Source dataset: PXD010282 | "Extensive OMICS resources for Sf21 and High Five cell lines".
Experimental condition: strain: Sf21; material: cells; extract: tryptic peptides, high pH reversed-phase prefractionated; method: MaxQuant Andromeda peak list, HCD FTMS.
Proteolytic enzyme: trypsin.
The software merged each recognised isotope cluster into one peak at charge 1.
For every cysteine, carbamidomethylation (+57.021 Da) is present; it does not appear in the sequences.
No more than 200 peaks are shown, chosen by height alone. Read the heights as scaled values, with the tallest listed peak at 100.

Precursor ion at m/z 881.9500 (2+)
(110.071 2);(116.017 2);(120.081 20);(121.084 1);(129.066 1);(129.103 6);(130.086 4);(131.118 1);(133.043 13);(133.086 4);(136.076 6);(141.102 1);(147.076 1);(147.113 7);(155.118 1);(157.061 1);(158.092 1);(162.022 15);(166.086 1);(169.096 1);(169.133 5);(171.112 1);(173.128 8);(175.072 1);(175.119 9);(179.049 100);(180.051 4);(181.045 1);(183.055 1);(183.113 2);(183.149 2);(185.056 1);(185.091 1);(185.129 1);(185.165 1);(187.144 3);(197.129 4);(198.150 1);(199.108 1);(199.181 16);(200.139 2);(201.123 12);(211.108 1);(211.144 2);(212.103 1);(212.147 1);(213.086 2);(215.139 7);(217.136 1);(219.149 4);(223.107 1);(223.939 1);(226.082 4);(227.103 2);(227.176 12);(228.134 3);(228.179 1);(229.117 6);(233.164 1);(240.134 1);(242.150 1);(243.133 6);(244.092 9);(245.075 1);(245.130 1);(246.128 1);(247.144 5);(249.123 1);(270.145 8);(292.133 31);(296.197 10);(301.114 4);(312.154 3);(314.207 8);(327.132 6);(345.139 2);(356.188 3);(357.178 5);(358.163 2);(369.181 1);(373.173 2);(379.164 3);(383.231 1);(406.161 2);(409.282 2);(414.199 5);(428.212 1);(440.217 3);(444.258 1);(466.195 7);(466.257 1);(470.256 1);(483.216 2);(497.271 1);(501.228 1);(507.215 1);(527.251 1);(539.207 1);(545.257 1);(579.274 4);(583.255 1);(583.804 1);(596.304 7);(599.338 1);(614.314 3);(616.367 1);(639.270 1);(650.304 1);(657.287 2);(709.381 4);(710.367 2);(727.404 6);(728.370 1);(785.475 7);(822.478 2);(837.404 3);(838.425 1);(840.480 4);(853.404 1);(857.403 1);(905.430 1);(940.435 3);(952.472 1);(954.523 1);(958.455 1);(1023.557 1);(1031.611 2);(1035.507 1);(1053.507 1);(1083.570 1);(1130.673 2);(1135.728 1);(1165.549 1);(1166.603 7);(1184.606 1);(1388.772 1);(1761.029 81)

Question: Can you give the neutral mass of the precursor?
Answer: 1761.885 Da, from (m/z − 1.00728) × 2.

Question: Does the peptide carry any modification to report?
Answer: None to report.

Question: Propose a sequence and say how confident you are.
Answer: LLSLGDQINETLSSLC - 0.99

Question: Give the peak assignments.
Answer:
y1	179.05
y2	292.13
y3	379.16
y4	466.20
y5	579.27
b2	227.18
b3	314.21
b6	599.34
b7	727.40
b8	840.48
b9	954.52
b10	1083.57
b11	1184.61
b3-H2O	296.20
b4-H2O	409.28
b7-H2O	709.38
b7-NH3	710.37
b8-H2O	822.48
b11-H2O	1166.60
a2	199.18
int GDQ	301.11
int NET-H2O	327.13
int NET	345.14
int DQI	357.18
int SLGD	373.17
int LGDQ	414.20
immonium C(cam)	133.04
y1 13C	180.05
b2 13C	228.18

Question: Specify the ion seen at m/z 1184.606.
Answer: Peak at m/z 1184.606, assigned b11: the first 11 residues (LLSLGDQINET), charge 1+.

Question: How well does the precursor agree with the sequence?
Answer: The error is +2.0 ppm, given a calculated m/z of 881.9482.

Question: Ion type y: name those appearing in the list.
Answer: y1, y2, y3, y4 and y5.